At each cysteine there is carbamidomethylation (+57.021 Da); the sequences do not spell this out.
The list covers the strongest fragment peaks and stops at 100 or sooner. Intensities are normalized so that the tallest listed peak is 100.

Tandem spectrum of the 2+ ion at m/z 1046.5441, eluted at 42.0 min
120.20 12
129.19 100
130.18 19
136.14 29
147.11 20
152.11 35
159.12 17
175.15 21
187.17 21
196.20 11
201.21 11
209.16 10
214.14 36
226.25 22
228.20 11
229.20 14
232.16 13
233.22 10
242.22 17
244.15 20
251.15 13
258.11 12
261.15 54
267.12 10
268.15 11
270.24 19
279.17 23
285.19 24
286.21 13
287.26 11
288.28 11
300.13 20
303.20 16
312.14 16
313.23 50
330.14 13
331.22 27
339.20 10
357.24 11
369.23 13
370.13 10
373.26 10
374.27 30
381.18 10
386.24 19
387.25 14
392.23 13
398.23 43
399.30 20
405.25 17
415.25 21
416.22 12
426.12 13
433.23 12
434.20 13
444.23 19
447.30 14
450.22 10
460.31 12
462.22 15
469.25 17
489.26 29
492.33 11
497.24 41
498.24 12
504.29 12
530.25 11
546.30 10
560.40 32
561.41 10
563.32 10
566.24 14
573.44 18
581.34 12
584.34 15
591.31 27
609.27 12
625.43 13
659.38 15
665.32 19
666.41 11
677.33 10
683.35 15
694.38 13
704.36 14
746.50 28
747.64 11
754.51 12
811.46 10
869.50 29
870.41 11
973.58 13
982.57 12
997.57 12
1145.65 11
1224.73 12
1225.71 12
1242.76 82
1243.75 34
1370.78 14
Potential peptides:
1) GSSVMFLKPGDQVSVADLNK [0.99]
Modified residues: none
Formula: C91H150N24O30S
Intensity explained: 44%
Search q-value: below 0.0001
Protein match: D-alanyl-D-alanine carboxypeptidase DacC (dacC, P08506)
Protein positions: 107-126
Species: Escherichia coli
Neutral mass: 2091.074 Da
Peak annotations:
m/z 120.20: Imm-F
m/z 129.19: y1-H2O
m/z 147.11: y1
m/z 214.14: b3-H2O
m/z 232.16: b3
m/z 244.15: y2-NH3
m/z 261.15: y2
m/z 303.20: a4
m/z 313.23: b4-H2O
m/z 331.22: b4
m/z 357.24: y3-NH3
m/z 374.27: y3
m/z 434.20: a5
m/z 444.23: b5-H2O
m/z 462.22: b5
m/z 489.26: y4
m/z 560.40: y5
m/z 561.41: y5 M+1
m/z 573.44: y11^2
m/z 581.34: a6
m/z 591.31: b6-H2O
m/z 609.27: b6
m/z 659.38: y6
m/z 694.38: a7
m/z 704.36: b7-H2O
m/z 746.50: y7
m/z 747.64: y7 M+1
m/z 973.58: y9
m/z 1145.65: y11
m/z 1242.76: y12
m/z 1243.75: y12 M+1
m/z 1370.78: y13

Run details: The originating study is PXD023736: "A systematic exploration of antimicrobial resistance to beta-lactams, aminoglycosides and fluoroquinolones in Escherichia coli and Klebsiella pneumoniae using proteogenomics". Sample source (organism): Escherichia coli. Conditions of this sample: material: cell pellet; medium: Mueller-Hinton II broth; time: overnight culture. The digest was prepared with trypsin. Measured on Orbitrap Fusion Lumos (HCD). Fragments were measured at unit resolution, so match them within 0.5 m/z.